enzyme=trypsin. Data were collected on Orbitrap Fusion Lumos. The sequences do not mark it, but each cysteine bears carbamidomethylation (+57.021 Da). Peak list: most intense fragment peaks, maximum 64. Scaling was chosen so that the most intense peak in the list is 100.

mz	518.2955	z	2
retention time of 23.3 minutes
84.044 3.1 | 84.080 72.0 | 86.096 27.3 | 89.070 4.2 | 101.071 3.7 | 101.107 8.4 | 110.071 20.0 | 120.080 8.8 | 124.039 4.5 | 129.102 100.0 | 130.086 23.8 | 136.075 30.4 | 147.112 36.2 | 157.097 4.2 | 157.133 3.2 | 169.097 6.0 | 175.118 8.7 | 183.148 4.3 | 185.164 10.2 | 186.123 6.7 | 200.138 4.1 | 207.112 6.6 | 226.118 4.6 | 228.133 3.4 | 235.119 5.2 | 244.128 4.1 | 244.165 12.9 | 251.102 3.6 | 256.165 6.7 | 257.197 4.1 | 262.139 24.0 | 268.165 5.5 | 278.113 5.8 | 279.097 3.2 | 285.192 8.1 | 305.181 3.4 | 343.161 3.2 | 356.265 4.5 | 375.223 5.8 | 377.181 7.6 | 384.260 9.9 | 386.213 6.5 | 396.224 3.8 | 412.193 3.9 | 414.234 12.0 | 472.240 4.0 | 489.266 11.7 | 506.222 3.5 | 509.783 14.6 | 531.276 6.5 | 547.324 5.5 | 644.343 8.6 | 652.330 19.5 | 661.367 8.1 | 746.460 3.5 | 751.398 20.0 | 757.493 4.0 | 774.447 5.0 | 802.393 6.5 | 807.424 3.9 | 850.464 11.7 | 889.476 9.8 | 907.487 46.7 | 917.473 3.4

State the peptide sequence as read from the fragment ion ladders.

For precursor m/z 518.2955 and charge 2+: neutral mass 1034.576 Da.

For the y series, read from the C-terminus and start from water plus a proton (19.018):
y1 147.112: +128.094 = K
y2 262.139: +115.027 = D
y3 375.223: +113.084 = L/I
y4 489.266: +114.043 = N
y5 652.330: +163.064 = Y
y6 751.398: +99.068 = V
y7 850.464: +99.066 = V
y8 907.487: +57.023 = G
Difference between MH+ and the last y ion: 128.10 = K

In the b series, reading runs from the N-terminus and begins at a proton (1.007):
b2 186.123: +185.116 = a gap that fits G + K (order open)
b3 285.192: +99.069 = V
b4 384.260: +99.068 = V
b5 547.324: +163.064 = Y
b6 661.367: +114.043 = N
b7 774.447: +113.080 = L/I
b8 889.476: +115.029 = D
Gap between the last b ion and the whole peptide (MH+, less water): 128.10 = K

The matched peptide is KGVVYNIDK, calculated mass 1034.576 Da. The masses do not tell L from I, so that choice is not read from the ladders.

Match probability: 0.99
Fragment ions: Imm-K-NH3 (84.080), Imm-L/I (86.096), a1 (101.107), y1-H2O (129.102), y1-NH3 (130.086), Imm-Y (136.075), y1 (147.112), internal GV (157.097), b2-NH3 (169.097), b2 (186.123), internal NI-CO (200.138), internal NI (228.133), y2-H2O (244.128), internal GVV (256.165), a3 (257.197), y2 (262.139), b3-NH3 (268.165), internal YN (278.113), b3 (285.192), internal NID (343.161), a4 (356.265), y3 (375.223), internal VYN (377.181), b4 (384.260), y4-NH3 (472.240), y4 (489.266), parent-NH3²⁺ (509.783), b5 (547.324), b6-NH3 (644.343), y5 (652.330), b6 (661.367), a7 (746.460), y6 (751.398), b7 (774.447), y7 (850.464), b8 (889.476), y8 (907.487)
Further peaks fit a co-eluting peptide: YAGVDPETGK [z=2] - y3 (305.181), b5 (506.222), y5 (531.276), y8 (802.393)